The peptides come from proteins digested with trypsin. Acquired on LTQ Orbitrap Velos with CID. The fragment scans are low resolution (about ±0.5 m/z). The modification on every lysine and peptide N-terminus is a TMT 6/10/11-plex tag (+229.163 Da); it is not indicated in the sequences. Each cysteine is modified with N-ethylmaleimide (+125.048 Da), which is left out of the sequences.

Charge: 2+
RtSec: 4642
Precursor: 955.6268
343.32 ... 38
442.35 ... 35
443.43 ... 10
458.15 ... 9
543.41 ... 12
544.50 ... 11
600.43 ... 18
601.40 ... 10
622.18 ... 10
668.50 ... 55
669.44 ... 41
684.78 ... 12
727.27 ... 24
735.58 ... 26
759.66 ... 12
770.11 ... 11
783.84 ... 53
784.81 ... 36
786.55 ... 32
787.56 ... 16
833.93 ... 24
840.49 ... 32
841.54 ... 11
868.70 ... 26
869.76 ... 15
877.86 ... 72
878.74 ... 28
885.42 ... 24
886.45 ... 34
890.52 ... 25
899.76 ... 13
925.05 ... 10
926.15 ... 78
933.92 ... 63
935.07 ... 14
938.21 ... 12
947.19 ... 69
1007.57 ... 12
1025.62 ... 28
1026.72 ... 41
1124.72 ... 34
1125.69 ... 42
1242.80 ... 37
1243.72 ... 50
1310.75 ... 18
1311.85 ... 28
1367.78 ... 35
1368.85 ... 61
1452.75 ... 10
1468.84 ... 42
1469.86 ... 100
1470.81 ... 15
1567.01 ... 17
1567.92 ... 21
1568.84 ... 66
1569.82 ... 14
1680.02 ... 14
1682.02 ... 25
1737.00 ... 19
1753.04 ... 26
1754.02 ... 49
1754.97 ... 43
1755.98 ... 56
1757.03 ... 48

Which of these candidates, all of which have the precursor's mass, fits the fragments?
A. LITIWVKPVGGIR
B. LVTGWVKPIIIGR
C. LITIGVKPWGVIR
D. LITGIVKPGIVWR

It is B, LVTGWVKPIIIGR. How many b and y ions match? 5 for A, 23 for B, 5 for C and 6 for D.

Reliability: 0.99
Fragment ions:
b_1: 343.32
b_2: 442.35
b_2 M+1: 443.43
y_4: 458.15
b_3: 543.41
b_4: 600.43
b_7 2+: 622.18
y_6: 668.50
y_10 2+: 684.78
b_5: 786.55
b_5 M+1: 787.56
b_12 2+: 868.70
b_6: 885.42
y_7: 1025.62
y_8: 1124.72
b_7: 1242.80
y_9: 1310.75
a_8: 1311.85
y_10: 1367.78
b_9: 1452.75
y_11: 1468.84
y_12: 1567.92